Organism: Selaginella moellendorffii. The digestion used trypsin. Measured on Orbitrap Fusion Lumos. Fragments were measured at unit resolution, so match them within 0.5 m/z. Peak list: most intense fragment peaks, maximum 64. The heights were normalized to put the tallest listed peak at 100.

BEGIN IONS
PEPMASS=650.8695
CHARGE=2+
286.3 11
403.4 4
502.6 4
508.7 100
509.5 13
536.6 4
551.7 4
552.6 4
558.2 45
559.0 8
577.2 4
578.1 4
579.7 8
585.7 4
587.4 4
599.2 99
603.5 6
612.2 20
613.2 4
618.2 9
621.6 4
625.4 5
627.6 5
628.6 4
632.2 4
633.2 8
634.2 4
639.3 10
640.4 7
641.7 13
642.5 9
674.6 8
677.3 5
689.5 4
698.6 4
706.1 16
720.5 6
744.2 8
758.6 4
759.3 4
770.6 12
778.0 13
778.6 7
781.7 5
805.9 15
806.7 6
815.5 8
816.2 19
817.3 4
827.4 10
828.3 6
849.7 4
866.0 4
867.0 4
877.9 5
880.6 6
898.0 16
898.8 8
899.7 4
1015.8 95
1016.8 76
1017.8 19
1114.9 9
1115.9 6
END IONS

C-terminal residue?
That is arginine (R).

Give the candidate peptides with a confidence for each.
#1 SVVPIMATVLDR: 0.99

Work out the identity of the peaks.
286.3,b3
403.4,y3
502.6,y4
508.7,y9++
558.2,y10++
603.5,y5
627.6,b6
674.6,y6
698.6,b7
781.7,b8-H2O
805.9,y7
806.7,y7 iso1
880.6,b9-H2O
1015.8,y9
1016.8,y9 iso1
1114.9,y10
1115.9,y10 iso1

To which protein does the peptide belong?
glycerol-3-phosphate 1-O-acyltransferase (SELMODRAFT_132845, D8T681), residues 45 to 56.

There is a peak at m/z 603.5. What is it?
m/z 603.5 = y5; the last 5 residues (TVLDR), charge 1+.

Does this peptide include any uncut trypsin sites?
There are none.